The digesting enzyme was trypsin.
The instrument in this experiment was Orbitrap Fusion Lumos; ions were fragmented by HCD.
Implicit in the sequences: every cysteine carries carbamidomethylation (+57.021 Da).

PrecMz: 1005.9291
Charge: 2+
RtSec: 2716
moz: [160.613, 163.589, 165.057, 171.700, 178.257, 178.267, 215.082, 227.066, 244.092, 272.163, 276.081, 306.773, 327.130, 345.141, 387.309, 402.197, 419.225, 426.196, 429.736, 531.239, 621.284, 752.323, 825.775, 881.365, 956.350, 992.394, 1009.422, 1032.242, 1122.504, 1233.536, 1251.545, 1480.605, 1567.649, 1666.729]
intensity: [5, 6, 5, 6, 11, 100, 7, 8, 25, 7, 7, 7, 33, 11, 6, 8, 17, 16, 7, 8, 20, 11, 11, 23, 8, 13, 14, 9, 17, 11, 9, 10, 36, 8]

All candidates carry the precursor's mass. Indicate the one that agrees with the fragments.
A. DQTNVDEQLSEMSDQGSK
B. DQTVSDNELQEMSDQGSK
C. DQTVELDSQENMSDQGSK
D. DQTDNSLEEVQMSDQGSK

B
b and y ions matched in the spectrum: 7 for A, 13 for B, 7 for C and 6 for D.

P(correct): 99%
Assigned peaks: y14 at 1567.649, b3-18 at 327.130, b2 at 244.092, y8 at 881.365, y6 at 621.284, y4 at 419.225, y10 at 1122.504, b4-18 at 426.196, y9 at 1009.422, y9-17 at 992.394, y7 at 752.323, b3 at 345.141, y11-18 at 1233.536, y13 at 1480.605, y11 at 1251.545, y4-17 at 402.197, y15 at 1666.729, b2-17 at 227.066, b5 at 531.239